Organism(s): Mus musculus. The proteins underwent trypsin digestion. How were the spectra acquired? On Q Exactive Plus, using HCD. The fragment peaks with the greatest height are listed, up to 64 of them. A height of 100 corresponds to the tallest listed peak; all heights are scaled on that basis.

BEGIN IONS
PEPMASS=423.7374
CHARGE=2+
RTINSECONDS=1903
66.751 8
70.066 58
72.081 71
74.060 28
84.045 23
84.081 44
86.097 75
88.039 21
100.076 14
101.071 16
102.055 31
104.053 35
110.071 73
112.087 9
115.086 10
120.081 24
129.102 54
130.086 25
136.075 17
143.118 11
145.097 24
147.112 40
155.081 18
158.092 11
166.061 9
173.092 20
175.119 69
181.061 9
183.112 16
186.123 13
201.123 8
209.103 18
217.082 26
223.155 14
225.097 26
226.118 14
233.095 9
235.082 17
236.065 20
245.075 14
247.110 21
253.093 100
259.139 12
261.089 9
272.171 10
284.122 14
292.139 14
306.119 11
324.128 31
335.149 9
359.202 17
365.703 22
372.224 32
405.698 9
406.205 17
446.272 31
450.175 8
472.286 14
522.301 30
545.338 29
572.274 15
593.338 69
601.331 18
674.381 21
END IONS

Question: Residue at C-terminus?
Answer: R, arginine.

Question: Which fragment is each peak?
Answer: 175.119 is y1 +R | 446.272 is y4 +TVA | 545.338 is y5 +V | 674.381 is y6 +E | 173.092 is b2 +AT | 158.092 is y1-17 | 155.081 is b2-18 | 284.122 is b3-18 | 145.097 is a2 | 72.081 is imm(V) | 74.060 is imm(T) | 84.045 is imm(E-18) | 102.055 is imm(E) | 112.087 is imm(R-17)

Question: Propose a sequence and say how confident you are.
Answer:
1. ATEVTVAR - 99%

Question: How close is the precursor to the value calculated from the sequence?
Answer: The expected m/z is 423.7376, making the error -0.5 ppm.

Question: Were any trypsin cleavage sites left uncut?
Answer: No site was missed.